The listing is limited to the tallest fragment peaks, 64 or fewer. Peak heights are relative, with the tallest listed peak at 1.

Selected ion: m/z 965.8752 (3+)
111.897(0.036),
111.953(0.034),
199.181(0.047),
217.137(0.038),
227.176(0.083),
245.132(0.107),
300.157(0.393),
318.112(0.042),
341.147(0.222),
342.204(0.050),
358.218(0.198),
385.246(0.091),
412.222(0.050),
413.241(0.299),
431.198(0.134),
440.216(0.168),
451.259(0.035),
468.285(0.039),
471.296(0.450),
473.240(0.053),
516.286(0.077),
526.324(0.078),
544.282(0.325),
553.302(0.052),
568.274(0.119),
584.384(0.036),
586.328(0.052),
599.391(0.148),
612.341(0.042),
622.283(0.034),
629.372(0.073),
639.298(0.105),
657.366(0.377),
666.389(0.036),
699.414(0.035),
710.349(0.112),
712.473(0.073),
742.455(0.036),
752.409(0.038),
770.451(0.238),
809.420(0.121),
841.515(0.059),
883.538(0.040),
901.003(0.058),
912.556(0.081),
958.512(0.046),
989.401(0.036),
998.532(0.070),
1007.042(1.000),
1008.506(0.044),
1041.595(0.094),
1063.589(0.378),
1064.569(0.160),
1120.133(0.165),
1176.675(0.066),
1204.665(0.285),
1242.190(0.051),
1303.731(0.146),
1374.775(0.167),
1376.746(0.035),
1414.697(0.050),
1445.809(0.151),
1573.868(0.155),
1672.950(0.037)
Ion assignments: 471.296 (y4); 599.391 (y5); 712.473 (y6); 841.515 (y7); 912.556 (y8); 1041.595 (y9); 1204.665 (y10); 1303.731 (y11); 1374.775 (y12); 1445.809 (y13); 1573.868 (y14); 1672.950 (y15); 901.003 (y16 2+); 958.512 (y17 2+); 1007.042 (y18 2+); 1063.589 (y19 2+); 1120.133 (y20 2+); 1176.675 (y21 2+); 1242.190 (y22 2+); 300.157 (b3); 413.241 (b4); 544.282 (b5); 657.366 (b6); 770.451 (b7); 883.538 (b8); 998.532 (y18-NH3 2+); 385.246 (a4); 516.286 (a5); 629.372 (a6); 742.455 (a7); 199.181 (int(LI-CO)); 217.137 (int(IM-CO)); 227.176 (int(LI)); 245.132 (int(IM)); 341.147 (int(PDQ)); 342.204 (int(DLI)); 358.218 (int(LIM)); 440.216 (int(PDQV)); 468.285 (int(EIKP)); 568.274 (int(PDQVQ))
Top candidate: ADLIMILLPDQVQAAVYEAEIKPNLK (prob. 0.99)
Mods: none | Molecular formula: C132H219N31O39S | Theoretical neutral mass: 2894.5827 Da | Intensity explained: 82% | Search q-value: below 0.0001 | Taxon: Nitratidesulfovibrio vulgaris

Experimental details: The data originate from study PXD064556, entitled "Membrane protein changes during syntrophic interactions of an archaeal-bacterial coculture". Organisms in this study: Nitratidesulfovibrio vulgaris str. Hildenborough and Methanococcus maripaludis S2. Sample conditions: material: whole cells; medium: CCMA medium, anaerobic, 37 °C; time: stationary phase. For digestion, trypsin was used. MS2 spectra: HCD, acquired on Orbitrap Exploris 480.